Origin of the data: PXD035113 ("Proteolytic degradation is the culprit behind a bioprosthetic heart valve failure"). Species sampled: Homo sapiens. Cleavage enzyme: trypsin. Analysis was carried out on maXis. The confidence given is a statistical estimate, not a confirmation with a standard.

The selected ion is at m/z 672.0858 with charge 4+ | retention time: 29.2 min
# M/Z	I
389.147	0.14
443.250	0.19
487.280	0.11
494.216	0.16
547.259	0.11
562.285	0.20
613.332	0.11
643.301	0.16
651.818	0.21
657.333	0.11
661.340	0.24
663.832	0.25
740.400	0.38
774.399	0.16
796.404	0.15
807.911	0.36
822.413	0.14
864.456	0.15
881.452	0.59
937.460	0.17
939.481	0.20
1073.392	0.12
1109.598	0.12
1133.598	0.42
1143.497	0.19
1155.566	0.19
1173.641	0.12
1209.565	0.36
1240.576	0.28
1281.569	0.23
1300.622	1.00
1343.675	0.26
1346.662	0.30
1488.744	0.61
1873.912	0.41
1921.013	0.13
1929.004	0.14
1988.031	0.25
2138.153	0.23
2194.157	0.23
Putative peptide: TYDNGFLFIHTDKPVYTPDQSVK [probable]
Elemental formula: C124H181N29O38
Monoisotopic mass: 2684.3122 Da
Intensity explained: 15%
Protein match: Complement C5 (C5, P01031)
Location: 120-142
Termini: one end was not made by the enzyme
What each peak is:
774.399  y7
937.460  y8
1133.598  y10
807.911  y14^2
864.456  y15^2
1988.031  y17